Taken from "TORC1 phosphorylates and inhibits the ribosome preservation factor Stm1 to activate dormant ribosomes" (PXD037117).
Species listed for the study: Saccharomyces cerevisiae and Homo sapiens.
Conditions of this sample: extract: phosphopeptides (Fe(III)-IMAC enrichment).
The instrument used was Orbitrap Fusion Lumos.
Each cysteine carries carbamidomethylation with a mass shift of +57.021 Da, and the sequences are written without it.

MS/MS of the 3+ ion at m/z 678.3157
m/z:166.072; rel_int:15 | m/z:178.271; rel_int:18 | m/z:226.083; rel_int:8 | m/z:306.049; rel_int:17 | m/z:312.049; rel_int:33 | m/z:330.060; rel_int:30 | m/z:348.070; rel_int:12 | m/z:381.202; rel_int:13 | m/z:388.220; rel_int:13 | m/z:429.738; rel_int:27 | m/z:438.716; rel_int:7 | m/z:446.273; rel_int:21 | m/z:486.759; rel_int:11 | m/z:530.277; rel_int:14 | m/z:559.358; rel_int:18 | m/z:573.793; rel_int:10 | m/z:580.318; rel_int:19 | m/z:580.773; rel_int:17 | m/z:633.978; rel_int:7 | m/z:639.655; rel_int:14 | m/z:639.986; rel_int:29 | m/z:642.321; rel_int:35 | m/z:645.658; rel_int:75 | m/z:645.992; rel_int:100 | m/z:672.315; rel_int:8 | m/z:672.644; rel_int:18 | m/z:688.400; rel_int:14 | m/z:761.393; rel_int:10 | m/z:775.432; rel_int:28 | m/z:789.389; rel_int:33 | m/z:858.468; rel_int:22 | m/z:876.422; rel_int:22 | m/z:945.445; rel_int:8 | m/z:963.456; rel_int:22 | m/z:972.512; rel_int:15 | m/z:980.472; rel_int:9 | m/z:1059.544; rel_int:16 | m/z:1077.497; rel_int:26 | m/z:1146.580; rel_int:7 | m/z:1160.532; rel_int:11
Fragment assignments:
mz,ion
446.273,y4
559.358,y5 +L
688.400,y6 +E
775.432,y7 +S
388.220,y7(2+)
642.321,b5
789.389,b6 +F
876.422,b7 +S
438.716,b7(2+)
963.456,b8 +S
1077.497,b9 +N
858.468,y8-H3PO4
429.738,y8-H3PO4(2+)
972.512,y9-H3PO4
486.759,y9-H3PO4(2+)
1059.544,y10-H3PO4
530.277,y10-H3PO4(2+)
1146.580,y11-H3PO4
573.793,y11-H3PO4(2+)
945.445,b8-H2O
1160.532,b10-H3PO4
580.773,b10-H3PO4(2+)
761.393,a6
645.658,precursor-H3PO4(3+)
672.315,precursor-H2O(3+)
672.644,precursor-NH3(3+)
645.992,precursor-H3PO4(3+) isotope
Proposed peptides:
- LREENFSSNT(+79.97)SELGNKK	90%
- LREENFSSNTS(+79.97)ELGNKK	5%
Same sequence; the site is what is uncertain.
Modifications: phosphorylation on T10 | Molecular formula: C81H134N25O34P | Mass error: -0.5 ppm | Explained intensity: 73% | Backbone bonds with an ion: 9 of 16 | Neutral mass: 2031.925 Da | Residues whose order the peaks leave open: L1-N5, G14-K17